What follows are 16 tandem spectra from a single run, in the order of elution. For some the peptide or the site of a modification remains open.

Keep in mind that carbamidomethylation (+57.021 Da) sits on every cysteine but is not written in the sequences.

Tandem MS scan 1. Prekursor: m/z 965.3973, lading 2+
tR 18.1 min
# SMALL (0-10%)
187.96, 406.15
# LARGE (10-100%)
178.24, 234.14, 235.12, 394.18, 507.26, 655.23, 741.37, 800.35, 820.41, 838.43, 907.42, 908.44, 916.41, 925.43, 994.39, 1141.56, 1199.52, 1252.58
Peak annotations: 234.14 is y2, 235.12 is PH internal, 394.18 is y3, 507.26 is y4, 741.37 is y6, 820.41 is y7-H2O, 838.43 is y7, 916.41 is p-H3PO4^2, 994.39 is b11-H3PO4, 1141.56 is y10-H3PO4
Peptide call: GTEDGSGSPHS[Phospho]PPHLCSK 80%; or GTEDGSGS[Phospho]PHSPPHLCSK 5%
The site of the modification is ambiguous.
Species: Mus musculus

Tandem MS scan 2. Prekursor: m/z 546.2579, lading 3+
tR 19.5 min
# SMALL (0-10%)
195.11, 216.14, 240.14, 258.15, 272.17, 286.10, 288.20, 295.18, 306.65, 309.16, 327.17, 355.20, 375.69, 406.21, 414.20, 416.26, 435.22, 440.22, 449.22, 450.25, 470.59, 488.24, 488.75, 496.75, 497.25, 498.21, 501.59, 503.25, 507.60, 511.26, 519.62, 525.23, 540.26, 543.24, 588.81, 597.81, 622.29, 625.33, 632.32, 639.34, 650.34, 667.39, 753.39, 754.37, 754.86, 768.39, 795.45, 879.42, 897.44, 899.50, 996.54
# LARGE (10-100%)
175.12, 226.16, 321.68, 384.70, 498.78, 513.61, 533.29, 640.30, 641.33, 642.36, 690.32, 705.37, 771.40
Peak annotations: 175.12 is y1, 216.14 is KS internal, 226.16 is PK internal, 240.14 is b2-H2O, 258.15 is b2, 288.20 is y2, 321.68 is y5^2, 327.17 is b3-H2O, 355.20 is PKE internal, 384.70 is b7-H3PO4^2, 416.26 is y3, 449.22 is b8-H3PO4^2, 450.25 is y7^2, 498.21 is b8^2, 498.78 is y8^2, 503.25 is y12^3, 513.61 is p-H3PO4^3, 533.29 is y9-H3PO4^2, 540.26 is p-H2O^3, 543.24 is b5-H3PO4, 597.81 is y10-H3PO4^2, 625.33 is y5-NH3, 640.30 is b6-H3PO4, 641.33 is y11-H3PO4^2, 642.36 is y5, 690.32 is y11^2, 705.37 is y12-H3PO4^2, 753.39 is y6-H2O, 754.37 is y12^2, 768.39 is b7-H3PO4, 771.40 is y6, 897.44 is b8-H3PO4, 899.50 is y7, 996.54 is y8
Peptide call: [Acetyl]-SKSES[Phospho]PKEPEQLR 99%
Backbone bonds with an ion: 9 of 12; Species: Mus musculus

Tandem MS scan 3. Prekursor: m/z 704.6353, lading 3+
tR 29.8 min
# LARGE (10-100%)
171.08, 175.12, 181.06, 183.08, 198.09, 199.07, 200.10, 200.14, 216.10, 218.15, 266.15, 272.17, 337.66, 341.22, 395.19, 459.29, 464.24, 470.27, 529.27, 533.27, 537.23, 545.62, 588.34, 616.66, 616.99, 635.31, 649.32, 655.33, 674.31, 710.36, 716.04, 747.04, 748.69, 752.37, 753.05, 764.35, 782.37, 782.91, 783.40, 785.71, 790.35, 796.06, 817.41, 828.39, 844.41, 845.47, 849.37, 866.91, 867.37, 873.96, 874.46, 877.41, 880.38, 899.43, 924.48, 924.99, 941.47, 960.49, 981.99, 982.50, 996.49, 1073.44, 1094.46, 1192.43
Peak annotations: 175.12 is y1, 216.10 is y4-NH3^2, 337.66 is y6^2, 537.23 is b11-H3PO4^2, 674.31 is y6, 844.41 is y8, 941.47 is y9, 1073.44 is b11-H3PO4
Peptide call: ARAS[Phospho]PSAS[Phospho]PADPGLPEGSER 40%; or ARASPS[Phospho]AS[Phospho]PADPGLPEGSER 15%
The site of the modification is ambiguous.

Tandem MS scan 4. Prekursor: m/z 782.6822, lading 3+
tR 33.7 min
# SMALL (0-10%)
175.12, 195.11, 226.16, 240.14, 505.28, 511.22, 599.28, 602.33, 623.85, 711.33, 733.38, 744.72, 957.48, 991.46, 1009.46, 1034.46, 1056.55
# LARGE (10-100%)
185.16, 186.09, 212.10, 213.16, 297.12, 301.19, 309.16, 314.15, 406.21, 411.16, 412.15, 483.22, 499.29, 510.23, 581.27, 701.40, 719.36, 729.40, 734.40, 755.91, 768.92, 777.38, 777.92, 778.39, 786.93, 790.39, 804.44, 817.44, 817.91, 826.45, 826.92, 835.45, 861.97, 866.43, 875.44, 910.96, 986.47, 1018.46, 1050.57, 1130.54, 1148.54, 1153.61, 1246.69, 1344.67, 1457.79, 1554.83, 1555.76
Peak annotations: 185.16 is a2, 213.16 is b2, 719.36 is y6, 790.39 is y7, 957.48 is b9-H3PO4, 1018.46 is y19-H3PO4^2, 1034.46 is y9, 1056.55 is b10-H3PO4
Peptide call: VITS[Phospho]DRSSEVGTDEALDDTQK 30%; or VITSDRSS[Phospho]EVGTDEALDDTQK 20%; or VIT[Phospho]SDRSSEVGTDEALDDTQK 20%; or VITSDRS[Phospho]SEVGTDEALDDTQK 15%
The site of the modification is ambiguous.
Species: Mus musculus

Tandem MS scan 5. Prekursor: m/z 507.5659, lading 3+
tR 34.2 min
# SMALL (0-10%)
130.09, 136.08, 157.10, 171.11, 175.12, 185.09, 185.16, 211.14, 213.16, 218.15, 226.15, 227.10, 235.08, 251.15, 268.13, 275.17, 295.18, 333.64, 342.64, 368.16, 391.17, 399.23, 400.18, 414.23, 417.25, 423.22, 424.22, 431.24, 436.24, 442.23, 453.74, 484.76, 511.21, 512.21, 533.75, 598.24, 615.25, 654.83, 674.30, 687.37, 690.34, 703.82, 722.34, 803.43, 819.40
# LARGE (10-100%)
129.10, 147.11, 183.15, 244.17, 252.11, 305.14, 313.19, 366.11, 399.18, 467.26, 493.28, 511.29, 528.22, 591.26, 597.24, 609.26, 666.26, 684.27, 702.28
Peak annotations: 129.10 is y1-H2O, 130.09 is y1-NH3, 147.11 is y1, 157.10 is y3-H3PO4^2, 183.15 is PL-CO internal, 185.09 is SP internal, 211.14 is PL internal, 226.15 is y2-H2O, 235.08 is b2-NH3, 244.17 is y2, 252.11 is b2, 305.14 is y5^2, 313.19 is y3-H3PO4, 342.64 is b6-H2O^2, 366.11 is PTS[Phospho] internal, 391.17 is b7-H2O^2, 399.18 is b3, 400.18 is b7^2, 414.23 is y4-H3PO4, 511.29 is y5-H3PO4, 512.21 is y4, 528.22 is b4, 597.24 is b5-H2O, 609.26 is y5, 615.25 is b5, 654.83 is y12-H3PO4^2, 684.27 is b6-H2O, 702.28 is b6, 703.82 is y12^2, 722.34 is y6, 819.40 is y7
Peptide call: NHFESSPLPTS[Phospho]PK 98%
Backbone bonds with an ion: 11 of 12; Species: Mus musculus

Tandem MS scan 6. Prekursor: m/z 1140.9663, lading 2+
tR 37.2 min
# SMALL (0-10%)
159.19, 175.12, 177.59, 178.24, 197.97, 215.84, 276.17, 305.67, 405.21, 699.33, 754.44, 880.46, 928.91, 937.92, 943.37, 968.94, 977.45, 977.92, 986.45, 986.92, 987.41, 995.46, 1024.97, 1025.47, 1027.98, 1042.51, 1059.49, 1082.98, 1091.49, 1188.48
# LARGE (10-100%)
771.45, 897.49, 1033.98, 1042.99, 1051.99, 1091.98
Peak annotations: 175.12 is y1, 276.17 is y2, 405.21 is y3, 771.45 is y6, 897.49 is y8-H3PO4, 995.46 is y8, 1091.98 is p-H3PO4^2, 1188.48 is b12-H3PO4
Peptide call: LPS[Phospho]SSSEMGSQDGS[Phospho]PLRETR 20%; or LPSS[Phospho]SSEMGSQDGS[Phospho]PLRETR 20%; or LPSSS[Phospho]SEMGSQDGS[Phospho]PLRETR 15%; or LPSSSS[Phospho]EMGSQDGS[Phospho]PLRETR 15%
The site of the modification is ambiguous.

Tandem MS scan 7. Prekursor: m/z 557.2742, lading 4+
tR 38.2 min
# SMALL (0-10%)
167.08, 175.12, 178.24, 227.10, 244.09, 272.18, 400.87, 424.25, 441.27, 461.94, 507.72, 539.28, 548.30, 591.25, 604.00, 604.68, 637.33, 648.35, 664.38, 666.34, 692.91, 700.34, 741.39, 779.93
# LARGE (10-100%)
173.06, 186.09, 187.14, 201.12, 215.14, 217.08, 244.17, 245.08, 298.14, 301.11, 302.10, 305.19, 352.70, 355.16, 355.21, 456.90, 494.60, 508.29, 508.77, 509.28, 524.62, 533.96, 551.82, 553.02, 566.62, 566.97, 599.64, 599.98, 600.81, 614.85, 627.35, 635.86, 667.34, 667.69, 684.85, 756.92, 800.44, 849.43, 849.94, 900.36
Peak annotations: 173.06 is GD internal, 175.12 is y1, 186.09 is b3, 217.08 is SE internal, 244.09 is AGD internal, 245.08 is DE internal, 272.18 is y2, 301.11 is b4, 302.10 is GDE internal, 355.21 is y6^2, 400.87 is y10^3, 456.90 is y12^3, 494.60 is y13^3, 551.82 is y10-H3PO4^2, 553.02 is p-NH3^4, 566.62 is y15^3, 599.64 is y16^3, 599.98 is y16^3 isotope, 600.81 is y10^2, 635.86 is y12-H3PO4^2, 684.85 is y12^2, 741.39 is y13^2, 756.92 is y14-H3PO4^2, 800.44 is y15-H3PO4^2, 849.43 is y15^2
Peptide call: GAGDEVSELPAPARS[Phospho]PPRSPR 95%
Backbone bonds with an ion: 10 of 20; Species: Mus musculus

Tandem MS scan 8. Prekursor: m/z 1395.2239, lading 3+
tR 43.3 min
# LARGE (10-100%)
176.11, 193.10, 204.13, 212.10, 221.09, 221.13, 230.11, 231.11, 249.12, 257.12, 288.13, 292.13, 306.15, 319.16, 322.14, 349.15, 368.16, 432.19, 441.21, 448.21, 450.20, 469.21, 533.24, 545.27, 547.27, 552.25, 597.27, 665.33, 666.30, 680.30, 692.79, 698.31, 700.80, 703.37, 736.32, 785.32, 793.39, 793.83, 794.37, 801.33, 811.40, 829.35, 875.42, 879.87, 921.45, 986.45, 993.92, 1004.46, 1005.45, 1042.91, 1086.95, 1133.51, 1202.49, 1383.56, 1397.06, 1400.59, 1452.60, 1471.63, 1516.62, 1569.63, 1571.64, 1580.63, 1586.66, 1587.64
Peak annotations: 193.10 is GY-CO internal, 204.13 is y2, 212.10 is QT-H2O internal, 221.09 is GY internal, 221.13 is a2, 230.11 is QT internal, 231.11 is b2-H2O, 249.12 is b2, 257.12 is QQ internal, 288.13 is b3-H2O, 292.13 is YQ internal, 306.15 is b3, 319.16 is y3, 322.14 is TGY internal, 349.15 is GYQ internal, 441.21 is a4, 448.21 is y4, 450.20 is TGYQ internal, 469.21 is b4, 547.27 is y5, 597.27 is b5, 680.30 is b6-H2O, 698.31 is b6, 703.37 is y6, 785.32 is y14-H3PO4^2, 793.39 is b7-H2O, 794.37 is b7-NH3, 811.40 is b7, 875.42 is y8, 921.45 is b8-H2O, 986.45 is y9-H2O, 1004.46 is y9, 1042.91 is y20-H3PO4^2, 1133.51 is y10
Peptide call: FTGYQTIQQQSSSETEGEGGNTADAS[Phospho]S[Phospho]EEEGDRVEDGK 55%; or FTGYQTIQQQSSSETEGEGGNT[Phospho]ADAS[Phospho]SEEEGDRVEDGK 10%; or FTGYQTIQQQSSSETEGEGGNT[Phospho]ADASS[Phospho]EEEGDRVEDGK 10%
The site of the modification is ambiguous.

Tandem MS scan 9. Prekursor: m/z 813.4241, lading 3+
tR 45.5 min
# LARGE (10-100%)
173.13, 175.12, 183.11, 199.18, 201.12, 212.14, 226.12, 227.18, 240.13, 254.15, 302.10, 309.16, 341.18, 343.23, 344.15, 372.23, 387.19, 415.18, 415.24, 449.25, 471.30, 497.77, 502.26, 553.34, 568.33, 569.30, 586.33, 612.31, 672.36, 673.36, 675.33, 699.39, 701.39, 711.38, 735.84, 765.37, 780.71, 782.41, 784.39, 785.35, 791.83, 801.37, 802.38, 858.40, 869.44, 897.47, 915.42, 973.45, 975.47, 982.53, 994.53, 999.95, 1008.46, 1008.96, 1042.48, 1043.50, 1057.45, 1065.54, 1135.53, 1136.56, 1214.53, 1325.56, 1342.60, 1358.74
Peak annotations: 173.13 is a2, 183.11 is b2-H2O, 201.12 is b2, 254.15 is b3-H2O, 341.18 is y3-NH3, 415.24 is y4, 449.25 is y9^2, 497.77 is y10^2, 502.26 is y5, 672.36 is y7, 701.39 is b7, 782.41 is y8-H2O, 869.44 is y17^2, 897.47 is y9, 982.53 is b10-H3PO4, 994.53 is y10, 1358.74 is y14
Peptide call: LSAVSSRPTT[Phospho]PPVAPPQAVSGPNK 65%; or LSAVSSRPT[Phospho]TPPVAPPQAVSGPNK 20%
The site of the modification is ambiguous.
Species: Mus musculus

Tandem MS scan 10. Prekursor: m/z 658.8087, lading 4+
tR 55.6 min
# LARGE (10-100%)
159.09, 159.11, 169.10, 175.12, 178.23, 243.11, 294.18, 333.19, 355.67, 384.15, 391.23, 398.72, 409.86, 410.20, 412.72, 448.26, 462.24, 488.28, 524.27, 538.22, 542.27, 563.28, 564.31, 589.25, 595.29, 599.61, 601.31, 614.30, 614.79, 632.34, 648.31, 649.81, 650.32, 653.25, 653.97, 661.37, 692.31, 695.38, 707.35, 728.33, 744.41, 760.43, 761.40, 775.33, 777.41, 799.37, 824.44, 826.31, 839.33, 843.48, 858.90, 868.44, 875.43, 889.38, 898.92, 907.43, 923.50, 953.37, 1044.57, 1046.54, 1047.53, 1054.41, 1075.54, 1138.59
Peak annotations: 159.09 is Imm-W, 333.19 is y2, 462.24 is y3, 542.27 is b5-H3PO4, 563.28 is y4, 728.33 is b7-H3PO4, 777.41 is y6, 799.37 is b8-H3PO4, 826.31 is b7, 868.44 is y15^2, 1044.57 is y9
Peptide call: RQSS[Phospho]TADAPEAQHEPGITITEWK 40%; or RQS[Phospho]STADAPEAQHEPGITITEWK 35%; or RQSST[Phospho]ADAPEAQHEPGITITEWK 20%
The site of the modification is ambiguous.
Species: Mus musculus

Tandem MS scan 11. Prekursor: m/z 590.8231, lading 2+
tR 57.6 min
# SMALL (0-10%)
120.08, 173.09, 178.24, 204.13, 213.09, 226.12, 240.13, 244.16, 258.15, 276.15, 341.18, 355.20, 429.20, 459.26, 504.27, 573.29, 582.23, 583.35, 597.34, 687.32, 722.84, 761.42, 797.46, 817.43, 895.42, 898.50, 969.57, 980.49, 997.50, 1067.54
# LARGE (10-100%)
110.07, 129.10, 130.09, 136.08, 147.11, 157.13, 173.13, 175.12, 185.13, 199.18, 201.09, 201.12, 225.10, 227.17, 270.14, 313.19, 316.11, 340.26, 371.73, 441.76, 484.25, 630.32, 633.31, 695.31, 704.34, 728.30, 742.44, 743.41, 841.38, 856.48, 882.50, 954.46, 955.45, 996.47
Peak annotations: 129.10 is y1-H2O, 130.09 is y1-NH3, 147.11 is y1, 199.18 is a2, 204.13 is y2, 227.17 is b2, 340.26 is b3, 459.26 is y5-H3PO4, 630.32 is y7-H3PO4, 728.30 is y7, 743.41 is y8-H3PO4, 841.38 is y8, 856.48 is y9-H3PO4, 954.46 is y9, 969.57 is y10-H3PO4, 1067.54 is y10
Peptide call: ILIIGNS[Phospho]SVGK 45%; or LLIIGNS[Phospho]SVGK 20%; or LLLIGNS[Phospho]SVGK 20%; or LLIIGNSS[Phospho]VGK 15%

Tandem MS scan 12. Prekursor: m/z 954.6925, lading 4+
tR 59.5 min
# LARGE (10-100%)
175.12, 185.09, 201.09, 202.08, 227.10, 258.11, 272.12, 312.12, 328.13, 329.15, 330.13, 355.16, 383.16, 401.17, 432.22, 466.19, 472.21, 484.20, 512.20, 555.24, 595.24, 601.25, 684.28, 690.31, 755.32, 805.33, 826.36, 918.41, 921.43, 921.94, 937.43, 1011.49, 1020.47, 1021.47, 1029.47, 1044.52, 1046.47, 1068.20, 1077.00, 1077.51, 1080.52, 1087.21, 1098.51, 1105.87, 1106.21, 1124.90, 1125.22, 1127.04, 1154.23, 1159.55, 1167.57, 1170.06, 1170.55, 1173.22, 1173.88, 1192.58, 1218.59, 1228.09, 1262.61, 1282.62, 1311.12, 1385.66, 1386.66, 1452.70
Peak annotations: 175.12 is y1, 202.08 is b3, 272.12 is y4-H2O^2, 328.13 is b5-H2O, 432.22 is y3, 690.31 is y5, 805.33 is y6, 918.41 is y7, 921.43 is y15^2, 921.94 is y15^2 isotope, 1011.49 is b13, 1020.47 is y17-H3PO4^2, 1046.47 is y8, 1077.00 is y18-H3PO4^2, 1077.51 is y18-H3PO4^2 isotope, 1080.52 is b14-H2O, 1098.51 is b14, 1159.55 is y9, 1170.06 is y20-H3PO4^2, 1170.55 is y20-H3PO4^2 isotope, 1218.59 is y21-H3PO4^2, 1282.62 is b16, 1385.66 is y11, 1386.66 is y11 isotope
Peptide call: SGGGSGGGAARPVSPSPSVLS[Phospho]EGRNEPELQLDEEQER 50%; or SGGGSGGGAARPVSPSPS[Phospho]VLSEGRNEPELQLDEEQER 35%
The site of the modification is ambiguous.
Species: Mus musculus

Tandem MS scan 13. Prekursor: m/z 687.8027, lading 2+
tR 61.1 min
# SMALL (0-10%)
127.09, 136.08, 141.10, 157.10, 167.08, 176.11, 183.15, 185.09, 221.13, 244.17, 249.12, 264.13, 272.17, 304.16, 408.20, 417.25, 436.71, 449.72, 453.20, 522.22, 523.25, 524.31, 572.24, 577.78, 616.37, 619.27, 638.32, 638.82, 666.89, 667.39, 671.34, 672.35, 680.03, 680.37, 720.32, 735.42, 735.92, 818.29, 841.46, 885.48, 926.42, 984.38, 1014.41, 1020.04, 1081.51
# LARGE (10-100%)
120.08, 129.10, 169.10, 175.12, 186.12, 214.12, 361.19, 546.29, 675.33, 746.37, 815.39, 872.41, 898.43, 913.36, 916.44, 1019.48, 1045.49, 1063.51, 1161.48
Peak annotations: 120.08 is Imm-F, 175.12 is y1, 186.12 is a2, 214.12 is b2, 221.13 is FT-CO internal, 249.12 is FT internal, 304.16 is y2, 361.19 is b3, 408.20 is y7-H3PO4^2, 417.25 is y3, 546.29 is y4, 572.24 is y9-H2O^2, 638.82 is p-H3PO4^2, 675.33 is y5, 746.37 is y6, 815.39 is y7-H3PO4, 913.36 is y7, 916.44 is y8-H3PO4, 1014.41 is y8, 1063.51 is y9-H3PO4, 1161.48 is y9
Peptide call: NVFTS[Phospho]AEELER 99%
Backbone bonds with an ion: 9 of 10

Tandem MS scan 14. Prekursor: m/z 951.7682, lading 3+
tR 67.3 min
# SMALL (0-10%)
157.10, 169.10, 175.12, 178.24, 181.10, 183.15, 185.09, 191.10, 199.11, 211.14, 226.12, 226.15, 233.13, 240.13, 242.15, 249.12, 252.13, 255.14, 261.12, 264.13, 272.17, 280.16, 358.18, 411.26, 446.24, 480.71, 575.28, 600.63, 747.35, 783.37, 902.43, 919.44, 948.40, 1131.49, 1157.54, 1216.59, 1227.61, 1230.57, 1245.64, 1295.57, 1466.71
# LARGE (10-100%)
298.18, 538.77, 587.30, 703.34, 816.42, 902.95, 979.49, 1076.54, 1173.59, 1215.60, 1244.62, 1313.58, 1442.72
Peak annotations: 157.10 is a2, 169.10 is AP internal, 175.12 is y1, 181.10 is PT-H2O internal, 183.15 is PL-CO internal, 185.09 is b2, 199.11 is PT internal, 211.14 is PL internal, 233.13 is PY-CO internal, 242.15 is LQ internal, 255.14 is y2-NH3, 261.12 is PY internal, 272.17 is y2, 280.16 is b3-H2O, 298.18 is b3, 358.18 is PPY internal, 411.26 is b4, 446.24 is y4, 480.71 is b9^2, 538.77 is y9^2, 575.28 is y5, 587.30 is y10^2, 703.34 is y6, 816.42 is y7, 979.49 is y8, 1076.54 is y9, 1131.49 is b11, 1173.59 is y10, 1227.61 is y11-NH3, 1230.57 is b12, 1244.62 is y11, 1313.58 is b13-H3PO4, 1442.72 is y13
Peptide call: SPLLSAS[Phospho]HSGNVT[Phospho]PTAPPYLQESSPR 35%; or SPLLS[Phospho]ASHSGNVT[Phospho]PTAPPYLQESSPR 30%; or SPLLSASHS[Phospho]GNVT[Phospho]PTAPPYLQESSPR 30%
The site of the modification is ambiguous.
Species: Mus musculus

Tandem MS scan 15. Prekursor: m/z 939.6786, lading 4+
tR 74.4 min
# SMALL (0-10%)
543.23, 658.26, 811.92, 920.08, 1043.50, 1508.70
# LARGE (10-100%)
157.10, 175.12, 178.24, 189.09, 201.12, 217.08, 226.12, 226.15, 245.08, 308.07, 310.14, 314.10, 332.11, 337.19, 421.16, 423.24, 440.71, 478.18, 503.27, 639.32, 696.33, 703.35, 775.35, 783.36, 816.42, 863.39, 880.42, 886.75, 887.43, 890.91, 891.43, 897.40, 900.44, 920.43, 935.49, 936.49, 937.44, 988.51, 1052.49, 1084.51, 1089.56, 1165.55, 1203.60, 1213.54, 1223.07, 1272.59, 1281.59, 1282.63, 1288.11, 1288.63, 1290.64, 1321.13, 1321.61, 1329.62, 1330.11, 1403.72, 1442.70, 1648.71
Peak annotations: 157.10 is GV internal, 175.12 is y1, 189.09 is a2, 201.12 is LS internal, 217.08 is b2, 226.15 is PK internal, 245.08 is ED internal, 314.10 is b3-H2O, 332.11 is b3, 423.24 is y3, 440.71 is y8^2, 639.32 is y5, 658.26 is b7-H2O, 696.33 is y6, 703.35 is b15-H3PO4^2, 775.35 is b8, 783.36 is y7, 816.42 is b17-H3PO4^2, 863.39 is y8-NH3, 880.42 is y8, 937.44 is y9, 1084.51 is y10, 1213.54 is y11, 1223.07 is b24-H3PO4^2, 1329.62 is y25-H3PO4^2, 1330.11 is y25-H3PO4^2 isotope, 1648.71 is y15-NH3
Peptide call: SEDLSSGVPKPPAAS[Phospho]ILHSHSYSDEFGPSGTDFTR 65%; or SEDLSSGVPKPPAASILHS[Phospho]HSYSDEFGPSGTDFTR 10%; or SEDLSSGVPKPPAASILHSHS[Phospho]YSDEFGPSGTDFTR 10%; or SEDLSSGVPKPPAASILHSHSYS[Phospho]DEFGPSGTDFTR 5%
The site of the modification is ambiguous.
Species: Mus musculus

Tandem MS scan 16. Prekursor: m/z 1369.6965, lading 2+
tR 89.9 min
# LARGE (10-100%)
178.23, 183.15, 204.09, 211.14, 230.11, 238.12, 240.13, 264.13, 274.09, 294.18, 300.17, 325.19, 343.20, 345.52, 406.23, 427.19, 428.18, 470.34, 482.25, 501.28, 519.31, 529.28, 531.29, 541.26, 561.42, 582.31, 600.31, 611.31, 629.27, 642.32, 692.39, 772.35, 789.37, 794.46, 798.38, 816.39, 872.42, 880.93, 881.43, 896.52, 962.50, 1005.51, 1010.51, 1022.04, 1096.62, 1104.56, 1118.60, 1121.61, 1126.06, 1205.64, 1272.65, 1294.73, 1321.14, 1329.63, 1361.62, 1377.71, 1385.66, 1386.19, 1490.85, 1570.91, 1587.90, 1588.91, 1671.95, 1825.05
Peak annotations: 183.15 is LP-CO internal, 211.14 is LP internal, 230.11 is b2, 294.18 is PPV internal, 300.17 is LW internal, 325.19 is b3-H2O, 343.20 is b3, 427.19 is PSQN internal, 470.34 is y4, 501.28 is a4, 529.28 is b4, 582.31 is b5-H2O, 600.31 is b5, 794.46 is y15^2, 798.38 is b7-H2O, 816.39 is b7, 896.52 is y8, 1096.62 is y10, 1294.73 is y12, 1490.85 is y14, 1570.91 is y15-NH3, 1587.90 is y15, 1588.91 is y15 isotope
Peptide call: TQLWASEPGT[Phospho]PPVPTSLPSQNPILK 75%; or TQLWAS[Phospho]EPGTPPVPTSLPSQNPILK 15%
The site of the modification is ambiguous.
Species: Mus musculus

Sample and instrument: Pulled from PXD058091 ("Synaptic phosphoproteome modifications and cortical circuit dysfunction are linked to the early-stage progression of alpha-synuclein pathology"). The sample was sourced from Mus musculus. The sample: strain: C57; material: sensorimotor cortex homogenate; treatment: alpha-synuclein preformed fibrils; time: 3 months post-injection; extract: phosphopeptide enrichment (PolyMAC). Proteins were proteolysed with trypsin. Spectra were recorded on Orbitrap Fusion Lumos using HCD fragmentation.